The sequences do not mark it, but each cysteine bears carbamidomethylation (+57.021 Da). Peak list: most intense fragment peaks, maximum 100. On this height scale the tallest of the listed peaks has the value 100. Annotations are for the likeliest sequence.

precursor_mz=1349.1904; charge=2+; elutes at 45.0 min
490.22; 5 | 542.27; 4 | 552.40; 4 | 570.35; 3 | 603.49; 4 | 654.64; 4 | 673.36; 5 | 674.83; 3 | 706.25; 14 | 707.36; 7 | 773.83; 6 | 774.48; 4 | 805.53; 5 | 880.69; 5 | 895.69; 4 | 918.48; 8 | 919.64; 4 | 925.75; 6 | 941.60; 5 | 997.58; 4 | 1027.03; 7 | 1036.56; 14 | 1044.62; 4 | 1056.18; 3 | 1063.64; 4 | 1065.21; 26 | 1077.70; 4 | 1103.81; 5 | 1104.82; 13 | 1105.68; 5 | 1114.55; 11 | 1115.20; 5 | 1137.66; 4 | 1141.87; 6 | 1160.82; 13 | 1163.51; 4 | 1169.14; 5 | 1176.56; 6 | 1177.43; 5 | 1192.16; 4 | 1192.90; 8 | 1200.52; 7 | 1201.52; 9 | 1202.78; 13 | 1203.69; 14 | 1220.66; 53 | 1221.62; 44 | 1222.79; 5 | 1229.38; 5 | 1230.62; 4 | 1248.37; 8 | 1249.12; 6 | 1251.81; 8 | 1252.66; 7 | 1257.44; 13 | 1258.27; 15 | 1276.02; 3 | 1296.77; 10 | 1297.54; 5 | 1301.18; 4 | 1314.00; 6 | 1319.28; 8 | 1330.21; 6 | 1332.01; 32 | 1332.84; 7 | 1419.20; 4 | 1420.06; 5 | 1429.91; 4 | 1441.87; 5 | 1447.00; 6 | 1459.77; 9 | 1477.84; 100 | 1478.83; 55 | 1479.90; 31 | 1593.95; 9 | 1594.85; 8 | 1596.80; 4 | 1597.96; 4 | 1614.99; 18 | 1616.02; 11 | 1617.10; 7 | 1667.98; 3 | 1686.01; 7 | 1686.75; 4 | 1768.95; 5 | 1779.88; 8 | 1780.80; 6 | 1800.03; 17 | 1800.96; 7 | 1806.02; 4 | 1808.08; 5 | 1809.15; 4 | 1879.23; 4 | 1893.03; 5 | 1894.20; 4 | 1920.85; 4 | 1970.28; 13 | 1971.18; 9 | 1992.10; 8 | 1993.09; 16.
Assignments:
ion	m/z
y4	490.22
y6 +SE	706.25
y7 +V	805.53
y8 +L	918.48
y10 +GE	1104.82
y11 +F	1251.81
y13 +PE	1477.84
y14 +H	1614.99
y15 +A	1686.01
y16 +N	1800.03
y18 +GI	1970.28
y21^2+ +VGT	1114.55
y25^2+	1257.44
y26^2+ +I	1314.00
b7	570.35
b14	1220.66
b16 +PE	1447.00
b17 +F	1593.95
b19 +GE	1779.88
b20 +L	1893.03
b21 +V	1992.10
y13-H2O	1459.77
y15-H2O	1667.98
y25-H2O^2+	1248.37
b7-H2O	552.40
b11-H2O	880.69
b14-H2O	1202.78
b14-NH3	1203.69
b16-NH3	1429.91
y6 iso1	707.36
y8 iso1	919.64
y10 iso1	1105.68
b14 iso1	1221.62
y11 iso1	1252.66
y13 iso1	1478.83
b17 iso1	1594.85
y14 iso1	1616.02
b19 iso1	1780.80
y16 iso1	1800.96
b20 iso1	1894.20
y18 iso1	1971.18
Peptide call: AIGGTAVGTGINAHPEFGELVSEEITK
Confidence: 99%
Mods: none | Molecular formula: C118H189N31O41 | Precursor mass error: +0.2 ppm | Bonds covered: 15 of 26 | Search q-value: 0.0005 | Protein match: Fumarate hydratase class II (fumC, P07343) | Protein positions: 224-250 | Specificity: one end was not made by the enzyme | Stretches of unproven order: G3-A6, G8-T9, G10-I11, P15-E16, G18-E19, S22-E23, E24-K27

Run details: Species: Bacillus subtilis subsp. subtilis str. 168. Sample details: strain: 168 trp+; material: cells (intracellular proteins); extract: Lys-C digest; method: LTQ Orbitrap Elite, CID. Spectra were acquired by CID fragmentation. Fragment masses are of low resolution, good to about 0.5 m/z.